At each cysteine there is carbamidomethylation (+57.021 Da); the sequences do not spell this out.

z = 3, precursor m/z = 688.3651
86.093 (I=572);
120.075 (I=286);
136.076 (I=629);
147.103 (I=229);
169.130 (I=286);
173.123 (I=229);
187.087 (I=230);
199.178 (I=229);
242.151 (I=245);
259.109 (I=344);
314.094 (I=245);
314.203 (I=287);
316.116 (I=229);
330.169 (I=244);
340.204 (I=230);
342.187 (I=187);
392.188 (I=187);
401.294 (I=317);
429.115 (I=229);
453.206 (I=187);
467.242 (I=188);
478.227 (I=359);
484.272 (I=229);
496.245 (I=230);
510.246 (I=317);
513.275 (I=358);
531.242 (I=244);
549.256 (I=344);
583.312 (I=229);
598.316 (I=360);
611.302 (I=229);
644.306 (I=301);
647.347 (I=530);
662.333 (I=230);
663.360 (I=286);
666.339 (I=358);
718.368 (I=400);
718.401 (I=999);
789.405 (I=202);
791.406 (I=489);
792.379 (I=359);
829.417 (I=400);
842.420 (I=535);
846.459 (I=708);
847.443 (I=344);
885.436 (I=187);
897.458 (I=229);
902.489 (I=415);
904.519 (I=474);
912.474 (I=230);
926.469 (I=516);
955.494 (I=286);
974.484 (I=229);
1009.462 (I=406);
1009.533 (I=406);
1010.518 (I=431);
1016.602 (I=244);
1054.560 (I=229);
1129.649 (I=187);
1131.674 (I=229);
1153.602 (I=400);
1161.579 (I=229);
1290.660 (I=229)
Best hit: VLGVDQSEILYQAMDIIR
ID confidence: probable
PTMs: none; Formula: C91H151N23O29S; Explained intensity: 24%; Bond coverage: 7 of 17; Source protein: Protein arginine N-methyltransferase 3 (PRMT3, O60678); Location: 281-298; Organism: Homo sapiens; Order not shown by the fragments: V1-G3, V4-D5, Q6-L10, M14-D15, I16-R18
Assignments:
- 136.076: imm. Y
- 330.169: int SEI
- 401.294: y3
- 484.272: b5
- 647.347: y5
- 718.401: y6
- 829.417: y7-NH3
- 846.459: y7
- 897.458: y15++
- 1009.533: y8
- 1054.560: b10

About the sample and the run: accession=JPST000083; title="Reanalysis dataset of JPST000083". Source species: Homo sapiens. Sample details: strain: 414C2 induced pluripotent stem cell line; material: cells. The enzyme used for digestion was trypsin. Run on TripleTOF 5600.